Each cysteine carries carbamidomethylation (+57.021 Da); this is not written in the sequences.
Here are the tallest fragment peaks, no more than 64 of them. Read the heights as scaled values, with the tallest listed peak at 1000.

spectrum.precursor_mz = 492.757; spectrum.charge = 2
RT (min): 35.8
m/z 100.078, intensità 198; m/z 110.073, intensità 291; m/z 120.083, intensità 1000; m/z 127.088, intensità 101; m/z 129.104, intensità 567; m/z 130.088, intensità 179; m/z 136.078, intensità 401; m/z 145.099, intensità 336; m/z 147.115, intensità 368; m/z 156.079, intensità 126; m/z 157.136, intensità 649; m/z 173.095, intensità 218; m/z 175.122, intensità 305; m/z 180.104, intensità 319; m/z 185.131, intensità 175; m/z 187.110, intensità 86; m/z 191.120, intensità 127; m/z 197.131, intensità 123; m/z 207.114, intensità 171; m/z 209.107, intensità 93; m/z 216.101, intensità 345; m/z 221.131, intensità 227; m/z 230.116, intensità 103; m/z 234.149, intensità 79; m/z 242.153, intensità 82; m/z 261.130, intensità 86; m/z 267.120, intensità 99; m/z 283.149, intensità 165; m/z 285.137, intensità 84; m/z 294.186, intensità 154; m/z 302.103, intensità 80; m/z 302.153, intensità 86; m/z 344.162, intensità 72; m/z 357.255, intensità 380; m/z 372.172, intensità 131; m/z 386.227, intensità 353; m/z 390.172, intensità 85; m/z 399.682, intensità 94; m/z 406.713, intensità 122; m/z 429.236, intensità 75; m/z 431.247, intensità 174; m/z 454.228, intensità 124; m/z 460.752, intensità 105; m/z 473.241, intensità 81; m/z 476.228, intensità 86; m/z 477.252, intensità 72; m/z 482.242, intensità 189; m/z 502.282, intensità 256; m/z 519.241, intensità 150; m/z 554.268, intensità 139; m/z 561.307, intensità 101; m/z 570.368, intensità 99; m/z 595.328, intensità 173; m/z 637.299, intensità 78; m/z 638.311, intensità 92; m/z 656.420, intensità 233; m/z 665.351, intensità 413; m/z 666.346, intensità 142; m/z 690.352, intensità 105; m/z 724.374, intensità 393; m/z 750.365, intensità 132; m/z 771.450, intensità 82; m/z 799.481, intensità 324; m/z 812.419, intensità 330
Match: ATFYAHFK
Estimated probability: 0.99
PTMs: none; Elemental formula: C49H65N11O11; Monoisotopic mass: 983.4865 Da; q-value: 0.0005; Precursor neutral mass: 983.499 Da; Order not shown by the fragments: A1-T2
Assignments: {"110.073": "immonium H", "120.083": "immonium F", "129.104": "y1-H2O", "130.088": "y1-NH3", "136.078": "immonium Y", "145.099": "a2", "147.115": "y1", "173.095": "b2", "294.186": "y2", "302.153": "b3-H2O", "372.172": "internal YAH", "406.713": "y6²⁺", "431.247": "y3", "502.282": "y4", "519.241": "internal FYAH", "554.268": "b5", "665.351": "y5", "812.419": "y6"}
Looks chimeric with: LM(+15.99)EIGSYR, 2+, precursor 492.75. Ions: y1 175.122, b2 261.130, b3 390.172, y4 482.242, y5 595.328, y6 724.374

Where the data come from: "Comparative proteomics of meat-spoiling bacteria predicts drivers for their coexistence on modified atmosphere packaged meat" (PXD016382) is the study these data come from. The digestion used trypsin. Acquisition: HCD on Q Exactive HF-X.